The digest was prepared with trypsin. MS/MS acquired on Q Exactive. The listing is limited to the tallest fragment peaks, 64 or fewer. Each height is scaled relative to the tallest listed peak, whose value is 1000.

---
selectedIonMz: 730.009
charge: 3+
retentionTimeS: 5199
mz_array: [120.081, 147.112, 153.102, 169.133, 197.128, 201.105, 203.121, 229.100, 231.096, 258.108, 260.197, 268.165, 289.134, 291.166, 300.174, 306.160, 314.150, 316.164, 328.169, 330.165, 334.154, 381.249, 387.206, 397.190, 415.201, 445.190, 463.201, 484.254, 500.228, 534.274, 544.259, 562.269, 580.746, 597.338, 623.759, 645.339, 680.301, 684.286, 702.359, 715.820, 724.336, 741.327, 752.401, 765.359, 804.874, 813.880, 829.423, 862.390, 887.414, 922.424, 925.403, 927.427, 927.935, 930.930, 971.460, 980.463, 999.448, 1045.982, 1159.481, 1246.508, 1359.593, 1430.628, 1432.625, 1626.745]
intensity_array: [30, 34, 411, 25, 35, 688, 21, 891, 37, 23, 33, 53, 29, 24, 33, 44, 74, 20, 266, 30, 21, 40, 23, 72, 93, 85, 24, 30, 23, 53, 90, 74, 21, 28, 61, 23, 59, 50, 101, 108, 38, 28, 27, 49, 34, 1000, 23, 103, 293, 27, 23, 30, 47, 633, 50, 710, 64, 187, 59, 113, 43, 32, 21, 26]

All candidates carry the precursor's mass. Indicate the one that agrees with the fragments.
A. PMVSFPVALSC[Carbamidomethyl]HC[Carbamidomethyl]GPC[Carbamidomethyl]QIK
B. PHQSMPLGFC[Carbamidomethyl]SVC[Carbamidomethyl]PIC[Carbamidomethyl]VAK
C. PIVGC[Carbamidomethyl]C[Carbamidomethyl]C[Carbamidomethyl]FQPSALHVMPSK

Candidate A: PMVSFPVALSC[Carbamidomethyl]HC[Carbamidomethyl]GPC[Carbamidomethyl]QIK.

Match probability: 0.99
Peak identities: 120.08 (imm(F)); 147.11 (y1); 169.13 (int(PV-CO)); 197.13 (int(PV)); 201.11 (a2); 229.10 (b2); 260.20 (y2); 268.17 (int(PVA)); 300.17 (a3); 328.17 (b3); 381.25 (int(PVAL)); 387.21 (a4); 397.19 (b4-H2O); 415.20 (b4); 500.23 (y8^2); 534.27 (a5); 544.26 (b5-H2O); 562.27 (b5); 623.76 (y10^2); 645.34 (y5); 680.30 (y11^2); 702.36 (y6); 715.82 (y12^2); 724.34 (prec-NH3^3); 765.36 (y13^2); 804.87 (y14-H2O^2); 813.88 (y14^2); 829.42 (b8); 862.39 (y7); 887.41 (y15^2); 922.42 (y16-NH3^2); 930.93 (y16^2); 971.46 (y17-H2O^2); 980.46 (y17^2); 999.45 (y8); 1045.98 (y18^2); 1159.48 (y9); 1246.51 (y10); 1359.59 (y11); 1430.63 (y12); 1626.75 (y14)